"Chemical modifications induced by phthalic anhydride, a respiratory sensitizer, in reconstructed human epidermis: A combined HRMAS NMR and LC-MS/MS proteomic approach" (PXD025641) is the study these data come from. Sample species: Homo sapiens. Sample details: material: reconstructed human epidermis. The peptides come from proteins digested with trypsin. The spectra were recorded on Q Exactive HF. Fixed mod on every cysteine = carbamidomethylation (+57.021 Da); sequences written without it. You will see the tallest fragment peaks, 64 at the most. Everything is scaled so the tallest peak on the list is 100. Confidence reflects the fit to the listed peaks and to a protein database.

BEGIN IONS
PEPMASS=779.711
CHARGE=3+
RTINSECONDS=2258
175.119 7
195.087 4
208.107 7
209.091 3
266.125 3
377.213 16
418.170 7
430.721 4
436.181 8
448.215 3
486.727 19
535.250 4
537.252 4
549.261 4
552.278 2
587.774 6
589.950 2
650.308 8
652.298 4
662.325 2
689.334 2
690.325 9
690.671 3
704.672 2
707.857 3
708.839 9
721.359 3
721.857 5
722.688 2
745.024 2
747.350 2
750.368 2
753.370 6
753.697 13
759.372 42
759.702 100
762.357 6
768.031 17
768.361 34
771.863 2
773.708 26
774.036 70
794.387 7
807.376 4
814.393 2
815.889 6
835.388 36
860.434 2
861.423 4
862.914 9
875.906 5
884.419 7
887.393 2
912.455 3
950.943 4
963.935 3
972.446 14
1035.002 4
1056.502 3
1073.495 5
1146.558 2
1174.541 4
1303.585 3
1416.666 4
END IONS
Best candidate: QPGSTVHGR[Deamidated]LETTHGQTGDTTR [0.90]
Modified residues: citrullination on R9
Formula: C94H153N33O37
Theoretical neutral mass: 2336.1105 Da
Cleavages seen: 13 of 21
Source protein: Filaggrin-2 (FLG2, Q5D862)
Residues: 2285-2306
Observed mass: 2336.111 Da
Order not fixed by the main ion series: Q1-P2, G3-V6, G8-R9, G15-Q16, G18-D19
Interpreted peaks:
- 175.119: y1
- 195.087: int HG
- 208.107: b2-H2O
- 209.091: b2-NH3
- 377.213: y3
- 486.727: y9++
- 537.252: y10++
- 549.261: y5
- 552.278: b6-H2O
- 587.774: y11++
- 650.308: y6
- 652.298: y12++
- 689.334: b7-H2O
- 690.325: b7-NH3
- 704.672: y20+++
- 708.839: y13++
- 771.863: b15-NH3++
- 773.708: parent-H2O+++
- 774.036: parent-NH3+++
- 807.376: y15-NH3++
- 815.889: y15++
- 835.388: y8
- 875.906: y16-NH3++
- 884.419: y16++
- 972.446: y9
- 1056.502: y20++
- 1073.495: y10
- 1146.558: b11-NH3
- 1174.541: y11
- 1303.585: y12
- 1416.666: y13